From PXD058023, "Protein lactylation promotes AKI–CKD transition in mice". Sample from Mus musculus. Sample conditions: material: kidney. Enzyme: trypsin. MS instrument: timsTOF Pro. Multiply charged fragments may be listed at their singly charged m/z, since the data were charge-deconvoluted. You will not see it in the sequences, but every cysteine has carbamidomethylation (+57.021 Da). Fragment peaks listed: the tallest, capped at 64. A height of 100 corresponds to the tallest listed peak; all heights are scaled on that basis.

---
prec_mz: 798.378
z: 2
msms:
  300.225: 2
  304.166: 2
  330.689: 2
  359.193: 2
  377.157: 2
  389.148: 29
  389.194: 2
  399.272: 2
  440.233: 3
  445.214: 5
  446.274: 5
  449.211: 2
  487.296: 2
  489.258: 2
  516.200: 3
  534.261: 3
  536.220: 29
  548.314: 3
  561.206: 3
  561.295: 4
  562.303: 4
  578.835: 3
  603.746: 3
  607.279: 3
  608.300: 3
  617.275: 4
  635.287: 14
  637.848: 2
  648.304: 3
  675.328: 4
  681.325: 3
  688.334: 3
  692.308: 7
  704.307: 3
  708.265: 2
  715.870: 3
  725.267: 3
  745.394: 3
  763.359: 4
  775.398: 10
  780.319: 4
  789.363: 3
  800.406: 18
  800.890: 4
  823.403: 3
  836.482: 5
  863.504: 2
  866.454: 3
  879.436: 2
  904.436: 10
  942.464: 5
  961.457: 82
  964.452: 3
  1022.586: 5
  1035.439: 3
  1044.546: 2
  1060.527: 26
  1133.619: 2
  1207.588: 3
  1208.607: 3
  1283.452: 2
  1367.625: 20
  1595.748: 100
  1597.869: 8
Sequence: DLCFVGEDVDGK(hib)R - highly likely, 90%
PTMs: hydroxyisobutyrylation on K12 | Chemical formula: C67H106N18O25S | Explained intensity: 49% | Bonds covered: 8 of 12 | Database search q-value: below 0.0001 | Protein: CTP synthase 2 (Ctps2, P70303) | Neutral mass: 1594.741 Da | Order not fixed by the main ion series: D1-L2, D8-V9, G11-R13
Fragment assignments:
961.457	y8
536.220	b4
389.148	b3
1060.527	y9
1367.625	y11
635.287	b5
904.436	y7
775.398	y6
692.308	b6
446.274	y3
561.295	y4
617.275	b5-18
789.363	parent-18^2+
1207.588	y10
1035.439	b9
304.166	FVG internal